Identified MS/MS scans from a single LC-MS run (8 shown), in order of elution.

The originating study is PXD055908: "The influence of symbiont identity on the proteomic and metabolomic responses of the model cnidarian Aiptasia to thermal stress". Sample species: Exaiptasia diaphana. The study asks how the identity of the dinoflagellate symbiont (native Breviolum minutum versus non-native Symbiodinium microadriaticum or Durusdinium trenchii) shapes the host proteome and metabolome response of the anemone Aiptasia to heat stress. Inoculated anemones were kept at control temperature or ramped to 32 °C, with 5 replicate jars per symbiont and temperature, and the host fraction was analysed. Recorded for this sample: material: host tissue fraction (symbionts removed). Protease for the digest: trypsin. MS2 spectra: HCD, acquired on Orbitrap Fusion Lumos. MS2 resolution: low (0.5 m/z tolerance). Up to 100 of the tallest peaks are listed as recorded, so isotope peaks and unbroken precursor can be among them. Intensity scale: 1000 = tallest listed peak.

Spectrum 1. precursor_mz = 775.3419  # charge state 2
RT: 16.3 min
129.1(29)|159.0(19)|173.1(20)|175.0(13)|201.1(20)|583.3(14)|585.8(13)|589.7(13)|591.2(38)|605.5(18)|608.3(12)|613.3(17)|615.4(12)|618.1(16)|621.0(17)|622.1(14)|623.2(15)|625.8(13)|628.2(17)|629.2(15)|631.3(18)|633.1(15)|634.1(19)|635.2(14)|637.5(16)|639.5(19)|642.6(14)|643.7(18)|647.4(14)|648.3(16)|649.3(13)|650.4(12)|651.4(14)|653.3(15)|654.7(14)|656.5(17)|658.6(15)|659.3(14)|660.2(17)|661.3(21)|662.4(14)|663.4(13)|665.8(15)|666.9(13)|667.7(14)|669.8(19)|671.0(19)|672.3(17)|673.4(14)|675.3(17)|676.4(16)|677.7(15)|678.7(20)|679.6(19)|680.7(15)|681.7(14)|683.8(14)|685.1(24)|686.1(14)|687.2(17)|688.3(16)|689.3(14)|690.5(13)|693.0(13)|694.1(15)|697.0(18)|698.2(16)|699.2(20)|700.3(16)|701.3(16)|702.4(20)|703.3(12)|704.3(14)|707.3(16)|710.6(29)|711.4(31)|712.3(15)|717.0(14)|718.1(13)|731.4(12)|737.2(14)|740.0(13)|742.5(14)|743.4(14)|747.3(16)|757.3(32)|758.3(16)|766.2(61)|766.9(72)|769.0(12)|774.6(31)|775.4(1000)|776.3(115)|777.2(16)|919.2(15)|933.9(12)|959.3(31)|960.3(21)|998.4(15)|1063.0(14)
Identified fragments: y1 +R (175.0), y5 (591.2), y9 (919.2), y13^2 (710.6), b5 (631.3), b6 +A (702.4), b9 +AAD (959.3), b5-18 (613.3), prec-18^2 (766.2), b9 13C (960.3)
Top candidate: ERESEAAADEESAR
P(correct): 0.90
Formula: C59H96N20O29 | Neutral mass: 1548.669 Da

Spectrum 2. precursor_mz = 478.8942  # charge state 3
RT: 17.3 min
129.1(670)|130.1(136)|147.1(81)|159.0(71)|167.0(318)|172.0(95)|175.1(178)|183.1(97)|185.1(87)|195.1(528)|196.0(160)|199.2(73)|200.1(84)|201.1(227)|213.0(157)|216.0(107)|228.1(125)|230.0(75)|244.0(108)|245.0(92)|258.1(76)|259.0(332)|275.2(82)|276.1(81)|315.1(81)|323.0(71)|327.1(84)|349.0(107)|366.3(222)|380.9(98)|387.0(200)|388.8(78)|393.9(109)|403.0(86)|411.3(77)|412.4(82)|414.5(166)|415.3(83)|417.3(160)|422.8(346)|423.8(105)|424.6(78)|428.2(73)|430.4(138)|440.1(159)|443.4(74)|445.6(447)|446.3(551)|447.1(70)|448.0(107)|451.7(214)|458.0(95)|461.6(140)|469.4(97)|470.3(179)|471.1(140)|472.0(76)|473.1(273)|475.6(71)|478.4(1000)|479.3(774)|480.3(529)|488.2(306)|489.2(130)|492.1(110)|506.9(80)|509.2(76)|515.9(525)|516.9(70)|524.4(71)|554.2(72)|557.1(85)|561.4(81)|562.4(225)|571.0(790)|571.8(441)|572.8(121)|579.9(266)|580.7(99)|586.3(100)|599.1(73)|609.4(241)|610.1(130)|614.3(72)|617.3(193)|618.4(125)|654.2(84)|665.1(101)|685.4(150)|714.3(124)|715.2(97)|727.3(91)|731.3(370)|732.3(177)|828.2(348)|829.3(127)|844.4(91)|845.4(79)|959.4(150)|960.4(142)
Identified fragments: y1 +R (175.1), y3 +NK (417.3), y4 +A (488.2), y5 +E (617.3), y6 +N (731.3), y6^2 (366.3), y7 +L (844.4), y7^2 (422.8), y8 +D (959.4), y9^2 +A (515.9), y10^2 +Q (579.9), b2-18 (259.0), prec-18^3 (473.1), y4 13C (489.2), y6 13C (732.3)
Top candidate: EM[Oxidation]QADLNEANKR
P(correct): 0.99
Formula: C56H95N19O23S | Neutral mass: 1433.661 Da

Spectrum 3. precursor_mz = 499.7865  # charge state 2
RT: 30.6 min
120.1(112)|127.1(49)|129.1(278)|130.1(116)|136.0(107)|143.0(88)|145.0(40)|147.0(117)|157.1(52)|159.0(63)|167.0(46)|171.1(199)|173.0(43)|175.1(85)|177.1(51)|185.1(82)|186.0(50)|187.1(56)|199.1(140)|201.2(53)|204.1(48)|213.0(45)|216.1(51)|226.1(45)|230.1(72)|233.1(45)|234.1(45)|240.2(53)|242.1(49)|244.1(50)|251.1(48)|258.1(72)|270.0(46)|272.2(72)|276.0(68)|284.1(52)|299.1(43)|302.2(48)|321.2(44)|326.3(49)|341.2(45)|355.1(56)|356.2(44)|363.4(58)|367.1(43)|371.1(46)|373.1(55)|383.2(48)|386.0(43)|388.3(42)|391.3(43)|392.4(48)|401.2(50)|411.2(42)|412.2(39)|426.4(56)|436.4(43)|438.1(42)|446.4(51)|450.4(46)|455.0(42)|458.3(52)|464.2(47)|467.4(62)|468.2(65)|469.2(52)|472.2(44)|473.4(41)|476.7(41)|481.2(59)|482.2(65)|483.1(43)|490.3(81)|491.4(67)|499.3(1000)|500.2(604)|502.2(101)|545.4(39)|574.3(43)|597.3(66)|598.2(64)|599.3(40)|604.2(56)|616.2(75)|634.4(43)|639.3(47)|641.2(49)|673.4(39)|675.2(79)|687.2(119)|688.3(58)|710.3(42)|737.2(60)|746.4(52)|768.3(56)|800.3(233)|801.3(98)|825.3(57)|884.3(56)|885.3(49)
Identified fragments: y1 +R (175.1), y2 +T (276.0), y4 +PE (502.2), y5 +N (616.2), y6 +A (687.2), y7 +I (800.3), b2 +VV (199.1), b4 +IA (383.2), y1-18 (157.1), a2 (171.1), a3 (284.1), y6 13C (688.3), y7 13C (801.3)
Top candidate: VVIANPETR
P(correct): 0.99
Formula: C43H75N13O14 | Neutral mass: 997.558 Da

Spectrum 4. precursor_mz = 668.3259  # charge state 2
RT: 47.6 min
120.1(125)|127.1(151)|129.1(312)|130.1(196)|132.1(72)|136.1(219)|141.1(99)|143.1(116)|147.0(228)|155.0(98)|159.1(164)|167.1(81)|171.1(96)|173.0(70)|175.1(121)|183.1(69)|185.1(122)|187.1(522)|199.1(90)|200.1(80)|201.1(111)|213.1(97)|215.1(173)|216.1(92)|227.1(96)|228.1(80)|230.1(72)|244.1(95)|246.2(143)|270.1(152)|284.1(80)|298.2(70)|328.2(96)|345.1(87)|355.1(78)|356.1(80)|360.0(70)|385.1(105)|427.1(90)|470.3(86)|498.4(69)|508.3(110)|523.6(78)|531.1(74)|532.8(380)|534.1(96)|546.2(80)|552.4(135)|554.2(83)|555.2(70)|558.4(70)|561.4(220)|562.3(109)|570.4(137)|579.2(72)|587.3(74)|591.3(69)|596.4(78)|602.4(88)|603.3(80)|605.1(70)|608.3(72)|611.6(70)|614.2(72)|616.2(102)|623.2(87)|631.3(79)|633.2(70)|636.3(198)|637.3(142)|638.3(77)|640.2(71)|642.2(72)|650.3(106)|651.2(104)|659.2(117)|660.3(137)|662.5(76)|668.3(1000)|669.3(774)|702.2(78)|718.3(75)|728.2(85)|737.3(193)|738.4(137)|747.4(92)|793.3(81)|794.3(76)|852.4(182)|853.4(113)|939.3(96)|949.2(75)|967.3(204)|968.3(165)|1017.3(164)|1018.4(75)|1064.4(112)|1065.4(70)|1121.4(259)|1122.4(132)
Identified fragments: y1 +K (147.0), y2 +V (246.2), y3 +V (345.1), y4 +Y (508.3), y5 +A (579.2), y6 +G (636.3), y7 +T (737.3), y8 +D (852.4), y9 +D (967.3), y10 +P (1064.4), y10^2 (532.8), y11 +G (1121.4), y11^2 (561.4), b2 +DV (215.1), y1-18 (129.1), y3-17 (328.2), a2 (187.1), a3 (244.1), prec-18^2 (659.2), imm. Y (136.1), y8 13C (853.4), y10 13C (1065.4), y11 13C (1122.4)
Top candidate: DVGPDDTGAYVVK
P(correct): 0.99
Formula: C58H90N14O22 | Neutral mass: 1334.637 Da

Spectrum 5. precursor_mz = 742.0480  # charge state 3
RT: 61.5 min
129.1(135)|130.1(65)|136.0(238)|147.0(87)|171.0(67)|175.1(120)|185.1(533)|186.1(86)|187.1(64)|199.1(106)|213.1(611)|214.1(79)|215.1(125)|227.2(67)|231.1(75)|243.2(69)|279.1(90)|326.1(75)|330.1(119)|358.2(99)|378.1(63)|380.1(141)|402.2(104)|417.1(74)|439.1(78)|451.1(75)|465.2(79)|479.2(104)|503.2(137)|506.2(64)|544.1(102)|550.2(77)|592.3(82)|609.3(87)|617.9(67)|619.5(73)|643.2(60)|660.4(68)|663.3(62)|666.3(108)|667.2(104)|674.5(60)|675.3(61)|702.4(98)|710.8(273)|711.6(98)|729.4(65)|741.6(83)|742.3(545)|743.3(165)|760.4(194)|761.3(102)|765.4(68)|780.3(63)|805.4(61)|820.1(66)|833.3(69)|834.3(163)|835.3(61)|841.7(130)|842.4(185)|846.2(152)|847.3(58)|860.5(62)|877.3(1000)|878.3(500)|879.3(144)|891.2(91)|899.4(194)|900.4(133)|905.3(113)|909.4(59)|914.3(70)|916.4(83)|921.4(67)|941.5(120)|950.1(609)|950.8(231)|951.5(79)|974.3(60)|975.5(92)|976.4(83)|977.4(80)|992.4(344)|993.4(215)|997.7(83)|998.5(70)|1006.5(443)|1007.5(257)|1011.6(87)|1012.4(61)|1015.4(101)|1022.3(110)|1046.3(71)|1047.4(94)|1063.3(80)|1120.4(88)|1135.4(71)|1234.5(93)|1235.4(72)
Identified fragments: y1 +R (175.1), y4 +GAV (402.2), y5 +T (503.2), y6 +Y (666.3), y7 +N (780.3), y8 +P (877.3), y8^2 (439.1), y9 +D (992.4), y10 +K (1120.4), y11 +N (1234.5), y11^2 (617.9), y12^2 +D (675.3), y13^2 +A (710.8), y14^2 +V (760.4), y16^2 +DY (899.4), y17^2 +T (950.1), y18^2 +I (1006.5), y19^2 +L (1063.3), b2 +VL (213.1), b3 +I (326.1), b12^2 (674.5), y9-18 (974.3), a2 (185.1), imm. Y (136.0), y8 13C (878.3), y9 13C (993.4), y11 13C (1235.4)
Top candidate: VLITDYVADNKDPNYTGAVR
P(correct): 0.99
Formula: C98H154N26O33 | Neutral mass: 2223.122 Da

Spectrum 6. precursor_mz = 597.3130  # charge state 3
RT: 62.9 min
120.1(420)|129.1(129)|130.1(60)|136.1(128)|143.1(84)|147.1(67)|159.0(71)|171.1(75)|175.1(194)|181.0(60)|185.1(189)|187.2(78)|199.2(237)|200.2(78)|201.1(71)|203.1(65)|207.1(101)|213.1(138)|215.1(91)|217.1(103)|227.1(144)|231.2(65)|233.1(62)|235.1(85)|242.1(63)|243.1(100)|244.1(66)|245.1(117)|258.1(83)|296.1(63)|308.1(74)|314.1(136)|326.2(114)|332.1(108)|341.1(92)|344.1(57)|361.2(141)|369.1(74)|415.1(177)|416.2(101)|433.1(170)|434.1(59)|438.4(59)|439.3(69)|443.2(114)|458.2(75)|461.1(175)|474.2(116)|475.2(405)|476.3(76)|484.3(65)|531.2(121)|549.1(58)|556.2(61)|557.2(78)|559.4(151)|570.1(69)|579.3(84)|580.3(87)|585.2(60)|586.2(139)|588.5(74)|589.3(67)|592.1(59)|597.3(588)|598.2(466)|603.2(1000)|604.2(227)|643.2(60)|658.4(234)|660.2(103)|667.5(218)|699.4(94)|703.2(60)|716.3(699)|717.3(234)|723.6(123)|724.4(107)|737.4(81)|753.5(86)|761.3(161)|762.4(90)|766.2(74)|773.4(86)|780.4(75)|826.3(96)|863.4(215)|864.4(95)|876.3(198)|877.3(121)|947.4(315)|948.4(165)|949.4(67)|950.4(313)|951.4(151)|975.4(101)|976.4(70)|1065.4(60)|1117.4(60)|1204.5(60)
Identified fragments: y1 +R (175.1), y4 +DIK (531.2), y5 +E (660.2), y6 +T (761.3), y7 +D (876.3), y8 +A (947.4), y8^2 (474.2), y10 +GL (1117.4), y10^2 (559.4), y11 +S (1204.5), y11^2 (603.2), y12^2 +E (667.5), y14^2 +LL (780.4), b2 +ET (231.2), b3 +L (344.1), b5 +LE (586.2), b2-18 (213.1), b3-18 (326.2), a2 (203.1), y6 13C (762.4), y7 13C (877.3), y8 13C (948.4)
Top candidate: ETLLESGLADTEDIKR
P(correct): 0.99
Formula: C75H128N20O30 | Neutral mass: 1788.917 Da

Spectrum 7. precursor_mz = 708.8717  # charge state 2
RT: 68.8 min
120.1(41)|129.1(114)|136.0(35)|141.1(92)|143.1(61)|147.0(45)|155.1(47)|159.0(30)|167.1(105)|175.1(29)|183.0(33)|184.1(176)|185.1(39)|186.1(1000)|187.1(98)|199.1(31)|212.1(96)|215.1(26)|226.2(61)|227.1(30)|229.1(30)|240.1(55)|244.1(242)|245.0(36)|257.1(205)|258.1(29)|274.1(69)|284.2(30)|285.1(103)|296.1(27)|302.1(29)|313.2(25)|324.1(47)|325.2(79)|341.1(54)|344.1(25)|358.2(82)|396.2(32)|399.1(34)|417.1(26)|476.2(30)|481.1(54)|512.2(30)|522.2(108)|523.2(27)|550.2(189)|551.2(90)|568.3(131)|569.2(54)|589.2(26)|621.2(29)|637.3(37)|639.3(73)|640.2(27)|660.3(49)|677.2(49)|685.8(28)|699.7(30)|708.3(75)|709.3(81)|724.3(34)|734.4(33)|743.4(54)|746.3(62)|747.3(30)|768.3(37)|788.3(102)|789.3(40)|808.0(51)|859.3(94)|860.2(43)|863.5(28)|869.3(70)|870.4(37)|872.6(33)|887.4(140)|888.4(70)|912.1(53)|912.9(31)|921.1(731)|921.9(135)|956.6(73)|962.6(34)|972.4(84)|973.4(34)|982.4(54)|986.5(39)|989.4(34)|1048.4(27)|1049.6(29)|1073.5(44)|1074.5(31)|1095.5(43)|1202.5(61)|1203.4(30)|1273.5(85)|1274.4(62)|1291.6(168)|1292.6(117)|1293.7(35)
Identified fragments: y1 +R (175.1), y2 +V (274.1), y4 +SD (476.2), y5 +I (589.2), y6 +A (660.3), y7 +Q (788.3), y8 +V (887.4), y9 +V (986.5), b2 +ID (229.1), b3 +D (344.1), y2-17 (257.1), b2-17 (212.1), b5-18 (512.2), y7 13C (789.3), y8 13C (888.4)
Top candidate: IDDSVVQAISDVR
P(correct): 0.90
Formula: C59H101N17O23 | Neutral mass: 1415.729 Da

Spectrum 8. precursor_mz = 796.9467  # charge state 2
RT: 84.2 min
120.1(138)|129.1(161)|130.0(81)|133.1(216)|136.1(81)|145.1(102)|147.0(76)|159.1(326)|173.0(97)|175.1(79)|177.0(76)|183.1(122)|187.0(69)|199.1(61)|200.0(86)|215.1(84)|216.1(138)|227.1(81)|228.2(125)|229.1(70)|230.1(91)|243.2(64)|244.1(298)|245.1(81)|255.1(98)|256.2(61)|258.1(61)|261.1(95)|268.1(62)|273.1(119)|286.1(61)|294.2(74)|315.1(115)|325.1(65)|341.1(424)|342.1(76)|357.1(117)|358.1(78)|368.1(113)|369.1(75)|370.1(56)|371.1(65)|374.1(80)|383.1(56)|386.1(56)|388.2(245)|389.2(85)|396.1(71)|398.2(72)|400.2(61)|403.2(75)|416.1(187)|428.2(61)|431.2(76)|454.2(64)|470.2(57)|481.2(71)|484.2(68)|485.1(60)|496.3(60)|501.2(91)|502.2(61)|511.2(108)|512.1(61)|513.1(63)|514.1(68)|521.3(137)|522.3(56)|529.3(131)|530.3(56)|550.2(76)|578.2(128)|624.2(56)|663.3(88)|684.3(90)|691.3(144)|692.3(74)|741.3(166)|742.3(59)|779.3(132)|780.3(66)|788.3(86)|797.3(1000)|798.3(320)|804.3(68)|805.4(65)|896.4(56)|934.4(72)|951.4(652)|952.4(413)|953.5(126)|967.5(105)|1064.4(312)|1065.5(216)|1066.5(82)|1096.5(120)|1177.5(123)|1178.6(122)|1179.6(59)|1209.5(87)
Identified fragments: y1 +K (147.0), y2 +N (261.1), y3 +L (374.1), y4 +F (521.3), y5 +Y (684.3), y6 +G (741.3), y8 +PI (951.4), y9 +L (1064.4), y10 +I (1177.5), b2 +TA (173.0), b3 +G (230.1), b4 +W (416.1), b5 +I (529.3), y3-17 (357.1), y8-17 (934.4), b4-18 (398.2), b5-18 (511.2), b6-18 (624.2), a2 (145.1), a5 (501.2), imm. F (120.1), imm. Y (136.1), imm. W (159.1), y4 13C (522.3), b5 13C (530.3), y6 13C (742.3), y8 13C (952.4), y9 13C (1065.5)
Top candidate: TAGWILPIGYFLNK
P(correct): 0.99
Formula: C79H117N17O18 | Neutral mass: 1591.879 Da